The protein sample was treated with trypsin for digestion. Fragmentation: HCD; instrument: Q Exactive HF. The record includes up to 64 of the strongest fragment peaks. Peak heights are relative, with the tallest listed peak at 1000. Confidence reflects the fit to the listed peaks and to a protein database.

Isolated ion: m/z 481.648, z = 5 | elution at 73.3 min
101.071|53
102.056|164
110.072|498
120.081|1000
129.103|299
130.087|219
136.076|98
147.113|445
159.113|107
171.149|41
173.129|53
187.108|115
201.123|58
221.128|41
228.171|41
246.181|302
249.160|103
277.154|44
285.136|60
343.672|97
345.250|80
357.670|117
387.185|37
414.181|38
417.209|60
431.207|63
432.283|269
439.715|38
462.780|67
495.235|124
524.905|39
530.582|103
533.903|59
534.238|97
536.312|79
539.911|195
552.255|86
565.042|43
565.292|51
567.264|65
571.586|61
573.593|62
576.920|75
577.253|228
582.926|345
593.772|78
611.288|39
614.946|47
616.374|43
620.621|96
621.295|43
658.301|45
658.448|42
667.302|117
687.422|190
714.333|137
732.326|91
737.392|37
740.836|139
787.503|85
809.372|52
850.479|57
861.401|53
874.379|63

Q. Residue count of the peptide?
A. A total of 20 residues.

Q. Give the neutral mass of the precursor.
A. The neutral mass is 2403.204 Da, from (m/z − 1.00728) × 5.

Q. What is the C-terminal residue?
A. It is lysine (K).

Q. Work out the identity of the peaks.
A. y1 +K 147.113, y2 +V 246.181, y3 +V 345.250, y3++ 173.129, y4 +S 432.283, y6 +LI 658.448, y8++ +HE 462.780, y9++ +F 536.312, b6 714.333, b6++ 357.670, b7 +F 861.401, b7++ 431.207, b8++ +Q 495.235, b9++ +N 552.255, b11++ +TE 667.302, b12++ +F 740.836, b13++ +H 809.372, b13+++ 539.911, b14+++ +E 582.926, b15+++ +L 620.621, y1-H2O 129.103, y1-NH3 130.087, y2-H2O 228.171, b10-H2O++ 593.772, b11-H2O++ 658.301, b12-NH3++ 732.326, a2 221.128, int. SV-CO 159.113, int. SV 187.108, int. IS 201.123, int. HF 285.136, int. EFH 414.181, immonium Q 101.071, immonium E 102.056, immonium H 110.072, immonium F 120.081

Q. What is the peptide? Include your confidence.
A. {"FTDRGHFQNTEFHELISVVK": 0.99}